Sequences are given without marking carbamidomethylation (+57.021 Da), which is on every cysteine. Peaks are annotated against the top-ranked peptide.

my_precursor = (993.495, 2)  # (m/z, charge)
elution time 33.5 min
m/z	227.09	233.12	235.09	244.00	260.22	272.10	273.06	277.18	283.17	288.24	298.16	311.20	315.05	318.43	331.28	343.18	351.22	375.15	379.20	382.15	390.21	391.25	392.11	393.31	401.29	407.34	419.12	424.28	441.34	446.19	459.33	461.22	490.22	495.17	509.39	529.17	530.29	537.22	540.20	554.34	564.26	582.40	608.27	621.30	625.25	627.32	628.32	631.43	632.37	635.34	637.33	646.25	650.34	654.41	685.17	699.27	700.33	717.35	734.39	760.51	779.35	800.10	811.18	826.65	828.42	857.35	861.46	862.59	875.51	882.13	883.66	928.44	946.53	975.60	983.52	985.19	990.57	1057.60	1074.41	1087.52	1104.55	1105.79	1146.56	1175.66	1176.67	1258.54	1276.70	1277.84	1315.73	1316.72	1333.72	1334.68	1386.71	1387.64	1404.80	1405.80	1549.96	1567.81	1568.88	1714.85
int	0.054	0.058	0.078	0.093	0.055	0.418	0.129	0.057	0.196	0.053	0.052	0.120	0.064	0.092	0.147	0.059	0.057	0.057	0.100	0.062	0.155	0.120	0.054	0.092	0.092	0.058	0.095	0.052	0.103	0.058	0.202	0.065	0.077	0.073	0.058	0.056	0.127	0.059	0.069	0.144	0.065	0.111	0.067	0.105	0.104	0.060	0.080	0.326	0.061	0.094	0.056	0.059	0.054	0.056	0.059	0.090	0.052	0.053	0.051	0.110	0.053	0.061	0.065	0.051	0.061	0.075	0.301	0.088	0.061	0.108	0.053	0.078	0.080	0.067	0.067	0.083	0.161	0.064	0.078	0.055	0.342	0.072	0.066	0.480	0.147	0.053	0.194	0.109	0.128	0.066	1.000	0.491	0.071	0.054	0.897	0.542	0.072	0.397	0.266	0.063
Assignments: y_13 at 1333.72 | y_14 at 1404.80 | y_14 iso1 at 1405.80 | y_13 iso1 at 1334.68 | y_11 at 1175.66 | b_3 at 272.10 | y_15 at 1567.81 | y_10 at 1104.55 | y_6 at 631.43 | y_8 at 861.46 | y_15 iso1 at 1568.88 | y_4 at 459.33 | y_12 at 1276.70 | y_9 at 990.57 | y_3 at 331.28 | y_11 iso1 at 1176.67 | a_5 at 554.34 | y_13-H2O at 1315.73 | y_5 at 530.29 | b_5 at 582.40 | y_7 at 760.51 | y_12 iso1 at 1277.84 | y_4-H2O at 441.34 | b_6-H2O at 635.34 | b_4-H2O at 401.29 | y_8 iso1 at 862.59 | y_14-H2O at 1386.71 | b_5-H2O at 564.26 | y_16 at 1714.85 | y_6 iso1 at 632.37 | y_2 at 260.22 | y_10-NH3 at 1087.52
Ranking:
#1 TGLFYAGTANETETAQAIK: firm
Modifications: none
Molecular formula: C87H136N22O31
Neutral mass: 1984.975 Da
Residues the ladder does not order: T1-L3, I18-K19

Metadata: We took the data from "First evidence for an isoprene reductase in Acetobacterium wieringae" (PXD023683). Sample conditions: organism: enrichment culture (Acetobacterium wieringae and Comamonas sp.); material: cells; medium: H2/bicarbonate minimal medium; treatment: isoprene; time: 10 days. The digesting enzyme was trypsin. Precursors were fragmented using HCD; instrument: Orbitrap Fusion Lumos. Fragment tolerance: 0.5 m/z.